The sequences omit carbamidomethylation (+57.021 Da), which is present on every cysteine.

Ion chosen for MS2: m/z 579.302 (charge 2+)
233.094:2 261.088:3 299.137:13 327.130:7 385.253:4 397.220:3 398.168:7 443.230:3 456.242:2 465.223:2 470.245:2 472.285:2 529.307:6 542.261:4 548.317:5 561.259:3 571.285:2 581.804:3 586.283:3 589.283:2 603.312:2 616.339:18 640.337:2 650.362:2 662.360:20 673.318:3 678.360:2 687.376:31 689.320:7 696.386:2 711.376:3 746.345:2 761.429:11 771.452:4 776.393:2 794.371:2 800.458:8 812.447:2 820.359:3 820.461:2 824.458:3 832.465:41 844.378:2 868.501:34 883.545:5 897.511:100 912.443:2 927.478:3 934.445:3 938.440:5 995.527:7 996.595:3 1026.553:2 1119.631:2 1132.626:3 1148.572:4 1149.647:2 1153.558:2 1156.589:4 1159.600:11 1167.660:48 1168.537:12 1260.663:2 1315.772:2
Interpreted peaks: 233.094 a2+, 261.088 b2+, 456.242 int PLASS, 529.307 y5+, 542.261 b5+, 616.339 y6+, 687.376 y7+, 800.458 y8+, 897.511 y9+, 1026.553 y10+
Likeliest peptide: MEPLASSPLGR
Confidence: very strong, 99%
Monoisotopic mass: 1156.5910 Da
Share of listed intensity explained: 35%
Protein: Nuclear receptor coactivator 3 (Ncoa3, O09000)
Species: Mus musculus
Residues whose order the peaks leave open: S7-R11

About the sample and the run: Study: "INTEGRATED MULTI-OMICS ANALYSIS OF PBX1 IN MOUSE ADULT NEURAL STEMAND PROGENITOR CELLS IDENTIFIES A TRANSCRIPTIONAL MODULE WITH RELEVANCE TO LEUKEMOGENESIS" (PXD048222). The sample is from Mus musculus. The sample was digested using trypsin. Acquired on timsTOF Pro 2. Where isotope peaks gave a fragment's charge, it was converted to its singly charged m/z.